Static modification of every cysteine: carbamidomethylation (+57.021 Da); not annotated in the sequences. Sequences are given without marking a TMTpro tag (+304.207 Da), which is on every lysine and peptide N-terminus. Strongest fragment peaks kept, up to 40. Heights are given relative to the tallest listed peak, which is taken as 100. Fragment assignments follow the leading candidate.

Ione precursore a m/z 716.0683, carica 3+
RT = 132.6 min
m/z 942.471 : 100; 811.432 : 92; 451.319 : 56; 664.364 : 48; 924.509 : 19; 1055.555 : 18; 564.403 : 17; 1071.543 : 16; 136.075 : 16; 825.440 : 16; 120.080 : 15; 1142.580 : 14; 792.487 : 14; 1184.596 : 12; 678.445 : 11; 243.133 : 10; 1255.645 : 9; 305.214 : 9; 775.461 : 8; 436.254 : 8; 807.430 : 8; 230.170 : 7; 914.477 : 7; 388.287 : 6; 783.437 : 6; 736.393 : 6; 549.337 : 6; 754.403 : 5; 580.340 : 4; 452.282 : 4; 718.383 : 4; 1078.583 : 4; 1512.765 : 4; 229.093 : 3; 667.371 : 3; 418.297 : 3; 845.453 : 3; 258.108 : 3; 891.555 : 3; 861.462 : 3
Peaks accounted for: 942.471 = b5, 811.432 = b4, 451.319 = y1, 664.364 = b3, 1055.555 = b6, 564.403 = y2, 120.080 = imm. F, 792.487 = y4, 1184.596 = b7, 678.445 = y3, 243.133 = internal LE, 1255.645 = b8, 305.214 = intact tag, 775.461 = y4-NH3, 436.254 = b1, 914.477 = a5, 783.437 = a4, 549.337 = b2, 229.093 = internal NN, 891.555 = y5
Suggested sequence: MLDFMLEAVNNIK
Estimated confidence: very strong
Molecular formula: C84[13C]14H162N18[15N]4O26S2 | Monoisotopic mass: 2145.1823 Da | Share of listed intensity explained: 75% | Bond coverage: 12 of 12 | Protein's organism: Mus musculus | Observed mass: 2145.183 Da

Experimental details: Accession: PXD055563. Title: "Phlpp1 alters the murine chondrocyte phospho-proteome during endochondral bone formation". Material from Mus musculus was analysed. Proteins were digested with trypsin. The instrument used was Orbitrap Fusion Lumos.